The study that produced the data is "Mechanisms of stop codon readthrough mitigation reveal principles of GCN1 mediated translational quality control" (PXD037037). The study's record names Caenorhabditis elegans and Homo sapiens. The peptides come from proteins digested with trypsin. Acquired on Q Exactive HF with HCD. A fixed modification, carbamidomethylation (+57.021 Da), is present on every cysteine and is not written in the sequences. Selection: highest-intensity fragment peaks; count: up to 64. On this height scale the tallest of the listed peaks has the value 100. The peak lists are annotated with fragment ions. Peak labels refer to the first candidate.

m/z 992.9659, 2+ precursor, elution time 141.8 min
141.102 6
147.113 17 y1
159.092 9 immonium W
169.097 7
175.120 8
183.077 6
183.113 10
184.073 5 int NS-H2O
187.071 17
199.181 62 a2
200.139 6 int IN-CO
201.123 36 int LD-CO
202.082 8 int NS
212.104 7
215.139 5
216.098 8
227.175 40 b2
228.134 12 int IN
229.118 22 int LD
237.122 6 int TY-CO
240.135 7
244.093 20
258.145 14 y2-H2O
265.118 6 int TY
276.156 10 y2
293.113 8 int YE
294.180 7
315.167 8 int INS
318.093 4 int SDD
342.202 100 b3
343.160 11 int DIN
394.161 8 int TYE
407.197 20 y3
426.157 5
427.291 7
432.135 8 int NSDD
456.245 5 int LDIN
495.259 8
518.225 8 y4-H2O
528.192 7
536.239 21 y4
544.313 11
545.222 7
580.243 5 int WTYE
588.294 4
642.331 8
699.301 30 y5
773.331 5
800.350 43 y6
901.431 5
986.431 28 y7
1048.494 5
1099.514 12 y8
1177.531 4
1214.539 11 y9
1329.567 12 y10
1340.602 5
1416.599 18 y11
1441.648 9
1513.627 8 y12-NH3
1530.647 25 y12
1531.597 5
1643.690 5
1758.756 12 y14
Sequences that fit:
- ILDINSDDLWTYEMEK 0.99
Modified residues: none | Formula: C88H133N19O31S | Matched intensity: 76% | Protein: Aminopeptidase-like protein AC3.5 (AC3.5, Q17405) | Location: 532-547 | Species: Caenorhabditis elegans | Measured neutral mass: 1983.917 Da | Order taken from the database: none